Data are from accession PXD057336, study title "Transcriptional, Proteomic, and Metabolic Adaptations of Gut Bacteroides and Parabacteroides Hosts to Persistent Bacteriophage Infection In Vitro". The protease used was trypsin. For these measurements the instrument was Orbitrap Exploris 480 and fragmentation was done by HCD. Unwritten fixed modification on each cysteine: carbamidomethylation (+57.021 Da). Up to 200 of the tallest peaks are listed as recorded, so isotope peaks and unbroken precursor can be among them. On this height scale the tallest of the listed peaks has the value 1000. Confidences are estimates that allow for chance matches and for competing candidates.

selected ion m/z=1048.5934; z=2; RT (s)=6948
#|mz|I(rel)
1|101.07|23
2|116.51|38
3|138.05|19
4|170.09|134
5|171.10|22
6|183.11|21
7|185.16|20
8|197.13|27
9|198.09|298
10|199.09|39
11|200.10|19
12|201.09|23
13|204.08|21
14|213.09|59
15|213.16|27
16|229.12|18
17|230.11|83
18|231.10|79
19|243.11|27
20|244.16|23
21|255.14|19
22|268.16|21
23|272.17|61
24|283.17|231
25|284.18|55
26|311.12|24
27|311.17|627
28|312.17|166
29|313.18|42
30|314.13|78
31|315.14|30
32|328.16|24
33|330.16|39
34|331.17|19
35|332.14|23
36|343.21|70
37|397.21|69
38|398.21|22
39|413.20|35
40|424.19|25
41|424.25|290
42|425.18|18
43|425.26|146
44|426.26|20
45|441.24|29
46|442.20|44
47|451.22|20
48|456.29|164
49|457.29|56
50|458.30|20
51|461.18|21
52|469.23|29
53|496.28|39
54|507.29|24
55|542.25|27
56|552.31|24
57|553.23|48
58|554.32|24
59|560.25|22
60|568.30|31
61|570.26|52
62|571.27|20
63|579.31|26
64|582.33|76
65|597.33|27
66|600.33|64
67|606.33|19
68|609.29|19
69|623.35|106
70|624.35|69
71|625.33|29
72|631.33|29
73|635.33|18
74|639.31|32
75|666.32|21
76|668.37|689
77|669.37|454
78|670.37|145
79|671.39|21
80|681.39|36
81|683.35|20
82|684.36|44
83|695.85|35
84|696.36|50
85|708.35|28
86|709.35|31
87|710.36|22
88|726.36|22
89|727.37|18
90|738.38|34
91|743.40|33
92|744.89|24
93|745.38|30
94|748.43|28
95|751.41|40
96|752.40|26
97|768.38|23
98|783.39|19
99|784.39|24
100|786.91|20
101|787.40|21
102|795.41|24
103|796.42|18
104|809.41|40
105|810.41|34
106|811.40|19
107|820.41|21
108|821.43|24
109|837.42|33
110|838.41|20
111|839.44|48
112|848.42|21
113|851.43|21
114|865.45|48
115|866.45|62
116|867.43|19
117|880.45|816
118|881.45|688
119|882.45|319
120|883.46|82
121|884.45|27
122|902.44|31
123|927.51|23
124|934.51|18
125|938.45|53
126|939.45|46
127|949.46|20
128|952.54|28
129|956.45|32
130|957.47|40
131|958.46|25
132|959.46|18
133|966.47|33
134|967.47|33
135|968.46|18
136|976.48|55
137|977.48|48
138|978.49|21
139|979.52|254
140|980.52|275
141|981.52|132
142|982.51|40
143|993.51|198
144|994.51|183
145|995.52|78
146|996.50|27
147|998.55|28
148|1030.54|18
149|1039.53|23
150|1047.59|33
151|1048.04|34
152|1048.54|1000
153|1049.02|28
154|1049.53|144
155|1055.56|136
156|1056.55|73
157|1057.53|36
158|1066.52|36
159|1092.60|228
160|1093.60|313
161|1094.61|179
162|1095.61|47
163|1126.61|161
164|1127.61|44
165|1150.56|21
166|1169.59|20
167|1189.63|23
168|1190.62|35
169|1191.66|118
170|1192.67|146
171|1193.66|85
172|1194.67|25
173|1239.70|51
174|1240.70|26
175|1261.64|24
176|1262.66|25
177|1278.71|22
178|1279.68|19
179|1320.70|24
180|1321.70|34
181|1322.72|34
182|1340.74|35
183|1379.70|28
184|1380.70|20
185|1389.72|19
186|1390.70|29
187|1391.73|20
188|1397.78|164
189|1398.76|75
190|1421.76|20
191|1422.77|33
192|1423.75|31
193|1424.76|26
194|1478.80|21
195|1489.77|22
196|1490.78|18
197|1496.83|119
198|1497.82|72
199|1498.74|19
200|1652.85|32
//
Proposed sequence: GSAIGTIVGTIAGAAIANAATAPK
Confidence: fairly confident
Modifications: none | Elemental formula: C91H158N26O30 | Precursor mass error: +4.1 ppm | Matched intensity: 16% | Bond coverage: 10 of 23 | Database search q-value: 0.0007 | Measured neutral mass: 2095.172 Da | Residues the ladder does not order: G1-I7, A15-I16, A17-A22, P23-K24
Peaks accounted for:
311.17: b4-H2O
198.09: b3-H2O
312.17: b4-H2O 13C
1397.78: y16
1126.61: y13
1055.56: y12
1496.83: y17
582.33: b7-H2O
600.33: b7
1239.70: y14
1127.61: y13 13C
313.18: b4-H2O 13C2
199.09: b3-H2O 13C
681.39: b8-H2O
1340.74: y15
743.40: y8
469.23: b6-H2O
998.55: y11
952.54: b11-H2O
1240.70: y14 13C
328.16: int(ANAA)
244.16: y2
927.51: y10
726.36: y8-NH3
1478.80: y17-H2O
200.10: int(AGA)
727.37: y8-NH3 13C